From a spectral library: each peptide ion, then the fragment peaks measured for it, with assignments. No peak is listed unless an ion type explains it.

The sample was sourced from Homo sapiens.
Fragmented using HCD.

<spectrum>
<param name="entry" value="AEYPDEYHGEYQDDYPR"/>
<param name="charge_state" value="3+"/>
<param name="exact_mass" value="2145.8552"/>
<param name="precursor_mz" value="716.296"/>
<mzs>136.076 173.093 201.088 213.088 272.173 342.131 435.236 505.196 550.264 595.248 640.271 642.253 649.601 649.935 665.290 721.808 777.323 786.327 793.350 843.839 883.362 883.860 892.367 956.414 973.899 1085.454 1142.480 1279.539</mzs>
<intensities>6411 2942 4248 530 837 978 3250 887 1490 2524 1835 1089 986 1350 1076 699 637 934 734 1962 655 828 10000 1326 3413 506 3254 1376</intensities>
<annotation>"Imm-Y" "a2" "b2" "int(PD)" "y2" "int(PDE)" "y3" "int(EYPD)" "y4" "y14+++" "y10++" "int(PDEYH)" "y15+++" "y15+++ isotope" "y5" "y11++" "y12-H2O++" "y12++" "y6" "y13++" "y14-H2O++" "y14-NH3++" "y14++" "y7" "y15++" "y8" "y9" "y10"</annotation>
</spectrum>
ID confidence: secure, 99%